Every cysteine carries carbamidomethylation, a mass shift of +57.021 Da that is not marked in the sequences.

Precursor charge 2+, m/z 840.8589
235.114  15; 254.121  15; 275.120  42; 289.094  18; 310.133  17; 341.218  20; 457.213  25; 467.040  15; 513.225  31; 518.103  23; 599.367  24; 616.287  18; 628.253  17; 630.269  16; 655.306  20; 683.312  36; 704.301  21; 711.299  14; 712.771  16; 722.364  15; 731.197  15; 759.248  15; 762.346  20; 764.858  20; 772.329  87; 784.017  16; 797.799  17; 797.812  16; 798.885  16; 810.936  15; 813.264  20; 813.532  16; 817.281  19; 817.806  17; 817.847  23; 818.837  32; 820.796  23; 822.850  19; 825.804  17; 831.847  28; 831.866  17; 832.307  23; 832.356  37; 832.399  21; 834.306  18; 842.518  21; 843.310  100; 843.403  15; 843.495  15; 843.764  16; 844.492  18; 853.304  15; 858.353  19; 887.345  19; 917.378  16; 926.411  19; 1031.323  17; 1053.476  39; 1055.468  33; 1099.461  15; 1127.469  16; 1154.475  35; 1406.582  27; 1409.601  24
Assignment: HHHTDGAYFGTGFPH
Assignment confidence: uncertain
Measured neutral mass: 1679.703 Da
Matched peaks:
  235.114 y2-H2O+
  275.120 b2+
  457.213 y4+
  513.225 b4+
  628.253 b5+
  762.346 y7+
  772.329 y14++
  831.847 precursor-H2O++
  832.356 precursor-H2O++ isotope
  1406.582 y13+

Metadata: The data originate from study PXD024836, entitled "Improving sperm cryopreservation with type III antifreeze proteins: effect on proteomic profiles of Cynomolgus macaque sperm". Sample conditions: organism: Macaca fascicularis; material: sperm. The protease here was trypsin. Recorded on timsTOF Pro.